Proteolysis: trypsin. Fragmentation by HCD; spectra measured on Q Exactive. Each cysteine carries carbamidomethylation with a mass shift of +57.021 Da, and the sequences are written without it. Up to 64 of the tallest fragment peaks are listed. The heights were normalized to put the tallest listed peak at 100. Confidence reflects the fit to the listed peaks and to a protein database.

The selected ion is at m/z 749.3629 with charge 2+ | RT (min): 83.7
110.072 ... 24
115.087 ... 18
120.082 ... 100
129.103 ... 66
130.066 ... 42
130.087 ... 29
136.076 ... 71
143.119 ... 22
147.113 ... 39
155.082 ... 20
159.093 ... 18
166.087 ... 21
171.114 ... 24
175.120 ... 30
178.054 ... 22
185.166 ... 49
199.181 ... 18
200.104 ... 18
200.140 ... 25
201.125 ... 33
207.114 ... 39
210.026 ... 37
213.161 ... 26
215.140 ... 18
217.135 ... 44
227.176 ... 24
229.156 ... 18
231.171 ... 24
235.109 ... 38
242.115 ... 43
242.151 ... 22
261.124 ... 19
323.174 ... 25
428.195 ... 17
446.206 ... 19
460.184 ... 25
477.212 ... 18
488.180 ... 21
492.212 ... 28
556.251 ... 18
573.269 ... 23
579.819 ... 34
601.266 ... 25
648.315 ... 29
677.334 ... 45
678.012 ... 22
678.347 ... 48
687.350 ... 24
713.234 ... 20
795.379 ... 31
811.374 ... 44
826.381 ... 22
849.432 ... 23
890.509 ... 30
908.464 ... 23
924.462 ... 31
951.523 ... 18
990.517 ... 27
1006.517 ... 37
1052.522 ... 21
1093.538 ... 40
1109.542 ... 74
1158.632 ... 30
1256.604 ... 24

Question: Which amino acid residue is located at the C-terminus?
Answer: It is tyrosine (Y).

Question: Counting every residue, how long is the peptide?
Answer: Peptide length = 13 residues.

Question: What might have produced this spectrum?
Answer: SGPFGQLFRPDNY
Posterior probability: 99%

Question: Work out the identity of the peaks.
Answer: 120.08 = imm F, 1109.54 = y(9), 136.08 = imm Y, 677.33 = y(11)^2, 811.37 = y(6), 242.12 = b(3), 924.46 = y(7), 990.52 = b(9), 687.35 = b(7), 1256.60 = y(10), 1052.52 = y(8), 446.21 = b(5), 556.25 = b(6)-18, 428.20 = b(5)-18

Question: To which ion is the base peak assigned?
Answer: m/z 120.082 corresponds to imm F, i.e. the immonium ion of phenylalanine.

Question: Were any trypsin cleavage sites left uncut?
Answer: No.

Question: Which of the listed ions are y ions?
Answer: y6, y7, y8, y9, y10 and y11.